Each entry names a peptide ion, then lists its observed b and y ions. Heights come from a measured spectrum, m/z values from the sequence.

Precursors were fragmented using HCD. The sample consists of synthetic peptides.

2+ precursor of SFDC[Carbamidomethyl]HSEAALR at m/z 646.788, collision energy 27
  175.119 = 5 = y1+
  235.108 = 5 = b2+
  350.135 = 5 = b3+
  359.240 = 3 = y3+
  392.209 = 5 = y7++
  430.277 = 4 = y4+
  472.224 = 17 = y8++
  529.738 = 21 = y9++
  559.320 = 4 = y5+
  603.272 = 4 = y10++
  646.352 = 100 = y6+
  734.256 = 1 = b6+
  783.411 = 13 = y7+
  943.441 = 4 = y8+
  1005.373 = 3 = b9+
  1058.468 = 9 = y9+
  1118.457 = 2 = b10+

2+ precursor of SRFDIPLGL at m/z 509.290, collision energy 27
  132.102 = 23 = y1+
  189.123 = 59 = y2+
  302.207 = 3 = y3+
  310.164 = 2 = b5++
  358.690 = 38 = b6++
  399.260 = 34 = y4+
  415.232 = 2 = b7++
  443.743 = 7 = b8++
  506.236 = 36 = b4+
  619.320 = 100 = b5+
  716.373 = 3 = b6+
  829.457 = 86 = b7+
  886.478 = 38 = b8+

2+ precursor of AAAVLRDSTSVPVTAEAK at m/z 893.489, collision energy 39
  143.081 = 7 = b2+
  147.113 = 28 = y1+
  214.119 = 17 = b3+
  218.150 = 46 = y2+
  313.187 = 9 = b4+
  347.193 = 11 = y3+
  418.230 = 15 = y4+
  426.271 = 4 = b5+
  519.277 = 18 = y5+
  582.372 = 9 = b6+
  584.820 = 3 = b12++
  618.346 = 2 = y6+
  697.399 = 10 = b7+
  715.398 = 19 = y7+
  784.431 = 4 = b8+
  814.467 = 2 = y8+
  885.479 = 5 = b9+
  901.499 = 3 = y9+
  972.511 = 47 = b10+
  1071.579 = 100 = b11+
  1089.579 = 2 = y11+
  1168.632 = 3 = b12+
  1267.700 = 9 = b13+
  1368.748 = 3 = b14+
  1439.785 = 5 = b15+
  1568.828 = 15 = b16+
  1639.865 = 2 = b17+

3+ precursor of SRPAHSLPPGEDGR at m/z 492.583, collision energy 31
  175.119 = 3 = y1+
  232.140 = 21 = y2+
  244.140 = 3 = b2+
  275.148 = 29 = b5++
  315.646 = 26 = y6++
  318.664 = 49 = b6++
  347.167 = 4 = y3+
  364.172 = 100 = y7++
  375.206 = 10 = b7++
  412.230 = 5 = b4+
  423.733 = 3 = b8++
  533.231 = 13 = y5+
  549.289 = 8 = b5+
  630.284 = 75 = y6+
  636.321 = 17 = b6+
  727.337 = 67 = y7+
  749.405 = 45 = b7+
  840.421 = 3 = y8+
  927.453 = 4 = y9+

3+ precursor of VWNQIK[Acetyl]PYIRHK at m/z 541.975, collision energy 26
  147.113 = 2 = y1+
  286.155 = 19 = b2+
  400.198 = 3 = b3+
  407.240 = 5 = y6++
  440.273 = 2 = y3+
  492.293 = 10 = y7++
  528.257 = 3 = b4+
  548.835 = 13 = y8++
  612.864 = 13 = y9++
  641.341 = 3 = b5+
  669.886 = 100 = y10++
  670.877 = 2 = b10++
  762.925 = 32 = y11++
  813.473 = 26 = y6+
  983.578 = 7 = y7+
  1096.663 = 3 = y8+

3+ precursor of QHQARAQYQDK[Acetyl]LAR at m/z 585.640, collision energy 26
  175.119 = 3 = y1+
  246.156 = 5 = y2+
  266.125 = 7 = b2+
  322.690 = 1 = y5++
  359.240 = 4 = y3+
  394.183 = 3 = b3+
  468.251 = 2 = y7++
  492.244 = 4 = b8++
  529.346 = 11 = y4+
  613.787 = 1 = b10++
  644.373 = 15 = y5+
  645.849 = 13 = y10++
  681.368 = 40 = y11++
  745.397 = 100 = y12++
  772.431 = 10 = y6+
  813.927 = 5 = y13++
  935.495 = 7 = y7+
  1134.590 = 2 = y9+

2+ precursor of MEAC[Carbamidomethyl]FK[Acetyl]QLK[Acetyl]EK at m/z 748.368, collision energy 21
  147.113 = 11 = y1+
  261.090 = 34 = b2+
  276.155 = 21 = y2+
  332.127 = 23 = b3+
  446.261 = 29 = y3+
  492.158 = 16 = b4+
  502.792 = 3 = y7++
  559.345 = 20 = y4+
  582.808 = 27 = y8++
  618.326 = 100 = y9++
  639.227 = 10 = b5+
  682.848 = 12 = y10++
  687.404 = 37 = y5+
  809.332 = 17 = b6+
  857.509 = 34 = y6+
  937.391 = 10 = b7+
  1004.578 = 39 = y7+
  1050.475 = 14 = b8+
  1164.608 = 31 = y8+
  1220.580 = 14 = b9+
  1235.645 = 39 = y9+
  1349.623 = 11 = b10+
  1364.688 = 3 = y10+

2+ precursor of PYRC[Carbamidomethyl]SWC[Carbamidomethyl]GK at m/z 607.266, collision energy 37
  147.113 = 76 = y1+
  204.134 = 100 = y2+
  261.123 = 22 = b2+
  332.647 = 5 = b5++
  364.165 = 59 = y3+
  417.224 = 17 = b3+
  425.687 = 14 = b6++
  477.208 = 8 = y7++
  550.244 = 6 = y4+
  558.739 = 7 = y8++
  577.255 = 11 = b4+
  637.276 = 6 = y5+
  664.287 = 30 = b5+
  797.307 = 10 = y6+
  850.366 = 45 = b6+
  953.408 = 14 = y7+
  1010.397 = 15 = b7+
  1067.419 = 17 = b8+
  1116.471 = 22 = y8+

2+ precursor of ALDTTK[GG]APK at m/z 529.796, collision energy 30
  147.113 = 3 = y1+
  185.128 = 30 = b2+
  244.166 = 14 = y2+
  300.155 = 13 = b3+
  315.203 = 10 = y3+
  380.222 = 3 = y6++
  401.203 = 3 = b4+
  437.735 = 4 = y7++
  494.277 = 6 = y8++
  557.341 = 11 = y4+
  658.388 = 19 = y5+
  744.389 = 2 = b6+
  759.436 = 41 = y6+
  815.426 = 3 = b7+
  874.463 = 100 = y7+
  987.547 = 2 = y8+

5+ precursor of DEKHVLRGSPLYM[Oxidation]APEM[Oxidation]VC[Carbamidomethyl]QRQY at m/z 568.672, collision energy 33
  182.081 = 26 = y1+
  245.077 = 3 = b2+
  310.140 = 9 = y2+
  341.517 = 7 = b9+++
  373.172 = 1 = b3+
  373.868 = 6 = b10+++
  377.669 = 3 = y5++
  411.563 = 1 = b11+++
  427.203 = 3 = y6++
  465.917 = 4 = b12+++
  466.241 = 19 = y3+
  510.231 = 3 = b4+
  511.773 = 33 = b9++
  514.929 = 14 = b13+++
  538.608 = 4 = b14+++
  560.299 = 20 = b10++
  594.299 = 32 = y4+
  609.299 = 3 = b5+
  613.768 = 22 = y9++
  616.841 = 100 = b11++
  649.287 = 6 = y10++
  698.373 = 48 = b12++
  754.330 = 33 = y5+
  771.890 = 16 = b13++
  807.409 = 19 = b14++
  853.398 = 10 = y6+
  920.457 = 4 = b16++
  1000.434 = 3 = y7+

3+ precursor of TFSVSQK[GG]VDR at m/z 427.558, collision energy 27
  175.119 = 23 = y1+
  249.123 = 39 = b2+
  290.146 = 33 = y2+
  316.180 = 8 = y4++
  336.155 = 6 = b3+
  380.209 = 7 = y5++
  389.214 = 66 = y3+
  423.725 = 84 = y6++
  435.224 = 2 = b4+
  473.259 = 18 = y7++
  516.775 = 40 = y8++
  522.256 = 2 = b5+
  590.309 = 12 = y9++
  631.352 = 49 = y4+
  650.314 = 2 = b6+
  759.411 = 16 = y5+
  846.443 = 100 = y6+
  945.511 = 4 = y7+
  1032.543 = 2 = y8+